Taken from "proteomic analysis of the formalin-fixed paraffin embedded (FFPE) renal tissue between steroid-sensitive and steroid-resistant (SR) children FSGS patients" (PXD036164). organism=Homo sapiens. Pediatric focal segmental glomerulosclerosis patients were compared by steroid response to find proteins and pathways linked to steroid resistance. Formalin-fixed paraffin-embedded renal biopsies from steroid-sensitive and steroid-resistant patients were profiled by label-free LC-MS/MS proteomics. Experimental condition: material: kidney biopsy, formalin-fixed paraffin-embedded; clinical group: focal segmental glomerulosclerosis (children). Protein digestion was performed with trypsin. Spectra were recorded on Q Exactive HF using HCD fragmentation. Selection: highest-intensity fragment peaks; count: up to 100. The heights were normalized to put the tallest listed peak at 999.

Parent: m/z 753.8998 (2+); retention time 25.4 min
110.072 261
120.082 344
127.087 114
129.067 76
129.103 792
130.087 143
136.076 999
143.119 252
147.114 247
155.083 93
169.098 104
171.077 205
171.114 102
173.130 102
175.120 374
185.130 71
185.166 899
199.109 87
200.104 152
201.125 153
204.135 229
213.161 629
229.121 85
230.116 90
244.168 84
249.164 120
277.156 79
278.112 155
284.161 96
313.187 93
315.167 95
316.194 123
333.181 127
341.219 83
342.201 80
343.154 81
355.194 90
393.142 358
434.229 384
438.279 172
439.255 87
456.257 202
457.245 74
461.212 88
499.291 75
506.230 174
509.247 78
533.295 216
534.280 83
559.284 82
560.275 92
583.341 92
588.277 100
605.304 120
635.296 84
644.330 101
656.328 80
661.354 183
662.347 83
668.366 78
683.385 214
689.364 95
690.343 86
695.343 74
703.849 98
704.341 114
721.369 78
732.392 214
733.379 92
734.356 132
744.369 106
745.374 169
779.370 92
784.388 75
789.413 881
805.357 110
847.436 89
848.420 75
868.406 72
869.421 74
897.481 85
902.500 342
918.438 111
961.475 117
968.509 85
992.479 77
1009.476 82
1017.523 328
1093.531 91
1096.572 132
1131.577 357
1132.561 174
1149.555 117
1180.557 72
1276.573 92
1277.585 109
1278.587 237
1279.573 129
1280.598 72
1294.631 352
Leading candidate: VLYNDLGAQVTEGK [0.99]
PTMs: none
Chemical formula: C66H107N17O23
Calculated monoisotopic mass: 1505.7726 Da
Explained intensity: 53%
Backbone bonds with an ion: 12 of 13
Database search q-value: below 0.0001
From protein: Utrophin (UTRN, P46939)
Residues: 1523-1536
Species: Homo sapiens
Observed mass: 1505.785 Da
Order taken from the database: V1-L2
Annotated peaks: immonium Y = 136.08, a2 = 185.17, y8 = 789.41, y1-H2O = 129.10, b2 = 213.16, y4 = 434.23, int(YND) = 393.14, y11 = 1131.58, y12 = 1294.63, y9 = 902.50, y10 = 1017.52, int(LG-CO) = 143.12, y1 = 147.11, y2 = 204.14, y5 = 533.30, y7 = 732.39, y6 = 661.35, int(LYND) = 506.23, int(VT) = 201.13, int(AQ) = 200.10, y1-NH3 = 130.09, y3 = 333.18, int(VT-CO) = 173.13, int(LG) = 171.11, y6-NH3 = 644.33, y3-H2O = 315.17, int(DL) = 229.12, int(LY) = 277.16, int(GA) = 129.07